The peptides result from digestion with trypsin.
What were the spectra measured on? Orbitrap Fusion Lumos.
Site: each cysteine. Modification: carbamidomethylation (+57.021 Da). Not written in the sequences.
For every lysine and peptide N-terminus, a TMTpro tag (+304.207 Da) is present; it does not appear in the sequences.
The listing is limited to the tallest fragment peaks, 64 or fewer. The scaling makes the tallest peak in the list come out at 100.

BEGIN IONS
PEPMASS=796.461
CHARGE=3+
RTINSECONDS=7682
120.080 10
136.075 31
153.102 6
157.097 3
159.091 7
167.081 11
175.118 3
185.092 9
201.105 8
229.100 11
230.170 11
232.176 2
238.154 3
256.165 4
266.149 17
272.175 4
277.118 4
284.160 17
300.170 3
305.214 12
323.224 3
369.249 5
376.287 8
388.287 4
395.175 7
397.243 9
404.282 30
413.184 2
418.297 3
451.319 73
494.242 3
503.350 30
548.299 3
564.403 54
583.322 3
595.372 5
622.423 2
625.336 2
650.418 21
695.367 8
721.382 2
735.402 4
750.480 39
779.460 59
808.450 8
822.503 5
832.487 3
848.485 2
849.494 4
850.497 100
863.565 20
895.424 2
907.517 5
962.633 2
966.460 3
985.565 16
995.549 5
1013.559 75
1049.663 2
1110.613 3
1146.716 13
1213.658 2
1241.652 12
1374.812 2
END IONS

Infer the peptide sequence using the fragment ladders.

The precursor appears at m/z 796.461 with charge 3+; its neutral mass is 2386.361 Da.

Reading the y ions from the C-terminus, with water plus a proton (19.018) as the start:
y1 451.319: +432.301 = K(+304.21)
y2 564.403: +113.084 = L/I
y3 750.480: +186.077 = W
y4 863.565: +113.085 = L/I
y5 962.633: +99.068 = V
y6 1049.663: +87.030 = S
y7 1146.716: +97.053 = P
y9 1374.812: +228.096 = a gap that fits D + L/I, or E + V, or M + P, or N + N (order open)
Interval from the last y ion to the full peptide (MH+): 1012.56 = an unresolved gap

Starting from a proton (1.007), the b series reads from the N-terminus:
b1 404.282: +403.275 = V with the terminal +304.21
b2 503.350: +99.068 = V
b3 650.418: +147.068 = F
b4 779.460: +129.042 = E
b5 850.497: +71.037 = A
b6 1013.559: +163.062 = Y
b7 1110.613: +97.054 = P
b8 1241.652: +131.039 = M

matched_peptide = VVFEAYPMPSVLWLK; calculated_mass = 2386.362 Da. Caveat: nothing in these steps tells L from I.

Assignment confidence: confident
Fragment annotation:
120.080,imm. F
136.075,imm. Y
157.097,int PS-CO
159.091,imm. W
167.081,int PS-H2O
185.092,int PS
201.105,int PM-CO
229.100,int PM
266.149,int PSV-H2O
272.175,int LW-CO
277.118,int FE
284.160,int PSV
300.170,int LW
305.214,whole tag
376.287,a1
397.243,int PSVL
404.282,b1
413.184,int PMPS
451.319,y1
503.350,b2
564.403,y2
583.322,int PSVLW
622.423,a3
625.336,int PMPSVL
650.418,b3
750.480,y3
779.460,b4
822.503,a5
832.487,b5-H2O
850.497,b5
863.565,y4
962.633,y5
985.565,a6
995.549,b6-H2O
1013.559,b6
1049.663,y6
1110.613,b7
1146.716,y7
1213.658,a8
1241.652,b8
1374.812,y9